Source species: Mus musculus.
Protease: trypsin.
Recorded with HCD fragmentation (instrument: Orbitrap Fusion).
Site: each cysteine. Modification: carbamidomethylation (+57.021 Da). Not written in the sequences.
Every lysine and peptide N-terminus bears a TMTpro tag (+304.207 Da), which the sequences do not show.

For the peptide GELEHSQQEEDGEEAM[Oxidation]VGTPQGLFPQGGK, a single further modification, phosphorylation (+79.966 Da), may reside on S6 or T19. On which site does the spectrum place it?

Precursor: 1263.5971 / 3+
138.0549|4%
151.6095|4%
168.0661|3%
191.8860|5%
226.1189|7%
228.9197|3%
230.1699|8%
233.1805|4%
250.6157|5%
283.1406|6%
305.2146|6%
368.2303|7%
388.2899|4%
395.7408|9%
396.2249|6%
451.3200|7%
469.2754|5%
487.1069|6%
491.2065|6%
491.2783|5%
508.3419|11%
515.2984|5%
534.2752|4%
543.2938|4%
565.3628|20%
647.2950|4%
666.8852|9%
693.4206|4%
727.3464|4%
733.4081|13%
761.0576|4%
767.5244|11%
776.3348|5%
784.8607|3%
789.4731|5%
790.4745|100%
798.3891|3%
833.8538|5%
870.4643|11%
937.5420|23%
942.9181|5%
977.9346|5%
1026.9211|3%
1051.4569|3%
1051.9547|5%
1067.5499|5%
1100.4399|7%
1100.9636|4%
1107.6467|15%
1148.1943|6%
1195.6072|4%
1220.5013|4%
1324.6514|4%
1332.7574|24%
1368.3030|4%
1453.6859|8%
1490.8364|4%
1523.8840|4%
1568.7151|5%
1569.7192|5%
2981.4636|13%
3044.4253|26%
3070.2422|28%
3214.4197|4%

Agreement with b10++ at 776.3348, b11++ at 833.8538 and b16++ at 1100.4399 is found for S6 but not for T19. The modification lies on S6, hence GELEHS[Phospho]QQEEDGEEAM[Oxidation]VGTPQGLFPQGGK.

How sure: 99%
Fragment matches:
y5: 790.47
y10: 1332.76
y6: 937.54
y3: 565.36
y8: 1107.65
b4: 733.41
y2: 508.34
b5: 870.46
y10++: 666.89
y5++: 395.74
b10-H3PO4: 1453.69
y1: 451.32
b16++: 1100.44
int. PQ: 226.12
cleaved tag: 305.21
int. PQG: 283.14
int. PQGL: 396.22
b15-H3PO4++: 977.93
b11-H3PO4 iso1: 1569.72
y6++: 469.28
b2: 491.28
b16-H3PO4++ iso1: 1051.95
b11++: 833.85
b7-H3PO4: 1067.55
b10++: 776.33
b11-H3PO4: 1568.72
y12: 1490.84
b7-H3PO4++: 534.28
b8++: 647.30
b19-NH3++: 1220.50
int. PQGLF: 543.29
b10-H3PO4++: 727.35
y4: 693.42
b8-H3PO4: 1195.61
b9-H3PO4: 1324.65
b11-H3PO4++: 784.86
b16-H3PO4++: 1051.46
b15++: 1026.92